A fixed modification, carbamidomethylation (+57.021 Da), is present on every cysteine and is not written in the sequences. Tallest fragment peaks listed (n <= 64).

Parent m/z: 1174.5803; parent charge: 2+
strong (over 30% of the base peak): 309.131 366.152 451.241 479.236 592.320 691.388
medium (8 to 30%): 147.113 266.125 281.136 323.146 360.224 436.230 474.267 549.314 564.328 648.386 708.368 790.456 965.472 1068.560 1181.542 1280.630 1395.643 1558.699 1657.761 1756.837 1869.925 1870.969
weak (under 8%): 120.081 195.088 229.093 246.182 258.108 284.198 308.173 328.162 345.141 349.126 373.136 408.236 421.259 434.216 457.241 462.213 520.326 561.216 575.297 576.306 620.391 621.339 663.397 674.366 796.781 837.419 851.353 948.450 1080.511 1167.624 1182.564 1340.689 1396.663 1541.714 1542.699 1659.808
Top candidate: (+43.01)-GAHGIIVVYDVTDQESFNNVK (0.99)
PTMs: carbamylation on the N-terminus
Calculated mass: 2347.1444 Da
Matched intensity: 81%
Taxon: Homo sapiens
Measured neutral mass: 2347.146 Da
Order not shown by the fragments: G1-H3
Assignments:
120.081  imm(F)
147.113  y1
195.088  int. HG
229.093  int. NN
246.182  y2
258.108  int. QE
266.125  int. AHG
281.136  a3
284.198  int. GII
308.173  int. HGI
309.131  b3
328.162  int. NNV
345.141  int. TDQ
360.224  y3
366.152  b4
373.136  int. DQE
421.259  int. HGII
451.241  a5
457.241  y4-NH3
474.267  y4
479.236  b5
564.328  a6
592.320  b6
621.339  y5
663.397  a7
691.388  b7
708.368  y6
790.456  b8
837.419  y7
948.450  y8-NH3
965.472  y8
1068.560  b10
1080.511  y9
1167.624  b11
1181.542  y10
1395.643  y12
1558.699  y13
1657.761  y14
1756.837  y15
1869.925  y16

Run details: Species sampled: Homo sapiens. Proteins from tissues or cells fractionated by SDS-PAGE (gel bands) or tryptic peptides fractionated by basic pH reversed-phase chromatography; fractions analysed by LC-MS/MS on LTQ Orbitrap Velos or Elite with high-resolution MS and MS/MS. Proteins were cut into peptides with trypsin. Which fragmentation method? HCD.